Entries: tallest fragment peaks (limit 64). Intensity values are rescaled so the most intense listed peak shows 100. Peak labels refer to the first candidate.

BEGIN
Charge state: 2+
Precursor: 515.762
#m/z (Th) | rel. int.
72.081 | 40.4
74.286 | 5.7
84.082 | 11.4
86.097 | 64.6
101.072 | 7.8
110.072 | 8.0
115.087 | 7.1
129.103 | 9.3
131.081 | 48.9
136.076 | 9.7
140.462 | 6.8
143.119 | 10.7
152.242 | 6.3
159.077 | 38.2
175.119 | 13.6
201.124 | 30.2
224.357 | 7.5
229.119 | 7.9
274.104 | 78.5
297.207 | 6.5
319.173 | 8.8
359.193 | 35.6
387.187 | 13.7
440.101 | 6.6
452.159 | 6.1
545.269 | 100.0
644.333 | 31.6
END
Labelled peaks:
175.119	y1+ +R
319.173	y3+ +SG
545.269	y5+ +PE
644.333	y6+ +V
159.077	b2+ +SA
274.104	b3+ +D
387.187	b4+ +I
131.081	a2+
359.193	a4+
201.124	DI-CO internal
229.119	DI internal
72.081	imm(V)
86.097	imm(L/I)
Match: SADIVPESGR, probability 99%
Modifications: none; Formula: C42H71N13O17; Monoisotopic mass: 1029.5091 Da; Measured neutral mass: 1029.509 Da

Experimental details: Source species: Sordaria macrospora. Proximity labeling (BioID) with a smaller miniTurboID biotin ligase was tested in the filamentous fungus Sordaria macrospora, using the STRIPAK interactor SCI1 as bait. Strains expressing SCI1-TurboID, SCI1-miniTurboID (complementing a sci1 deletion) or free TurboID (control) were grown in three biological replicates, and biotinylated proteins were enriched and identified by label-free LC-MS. Recorded for this sample: material: mycelium, biotin affinity-enriched proteins; medium: Biomalt maize medium. Digested with trypsin. Data were collected on Q Exactive HF. The peak lists were processed by MaxQuant, which moves fragments of known charge to their 1+ m/z.